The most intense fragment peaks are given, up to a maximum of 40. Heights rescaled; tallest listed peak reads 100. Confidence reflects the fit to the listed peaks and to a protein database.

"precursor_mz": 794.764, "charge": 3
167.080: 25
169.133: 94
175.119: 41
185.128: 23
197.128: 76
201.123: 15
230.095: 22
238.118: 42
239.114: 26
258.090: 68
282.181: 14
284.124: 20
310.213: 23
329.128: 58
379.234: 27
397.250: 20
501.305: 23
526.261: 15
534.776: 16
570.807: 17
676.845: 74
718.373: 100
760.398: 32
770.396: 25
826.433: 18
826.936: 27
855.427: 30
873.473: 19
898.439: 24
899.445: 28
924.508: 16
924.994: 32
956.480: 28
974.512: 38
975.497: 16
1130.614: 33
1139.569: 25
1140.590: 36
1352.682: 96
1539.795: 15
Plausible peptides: {"RVANLDDNLGALGVTLSAQDLAR": 0.90}
Mods: none; Elemental formula: C100H172N32O35; Theoretical neutral mass: 2381.2663 Da; Bonds covered: 8 of 22; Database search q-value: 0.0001; Protein: Aldo/keto reductase (Rmet_3528, Q1LHH6); Residues: 285-307; Species: Cupriavidus metallidurans; Observed mass: 2381.270 Da
Identified fragments:
m/z 175.119: y1
m/z 760.398: y7
m/z 873.473: y8
m/z 974.512: y9
m/z 1130.614: y11
m/z 898.439: b8
m/z 534.776: b10^2
m/z 1139.569: b11
m/z 526.261: b10-NH3^2

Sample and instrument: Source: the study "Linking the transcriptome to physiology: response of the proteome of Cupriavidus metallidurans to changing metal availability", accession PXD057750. Sample species: Cupriavidus metallidurans CH34. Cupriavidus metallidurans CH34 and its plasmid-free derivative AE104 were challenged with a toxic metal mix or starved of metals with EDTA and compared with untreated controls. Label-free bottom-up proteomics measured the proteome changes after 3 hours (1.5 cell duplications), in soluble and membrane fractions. The sample: medium: Tris-buffered mineral salt medium with sodium gluconate. Digestion protease: trypsin. Spectra from Orbitrap Exploris 480, fragmentation method HCD.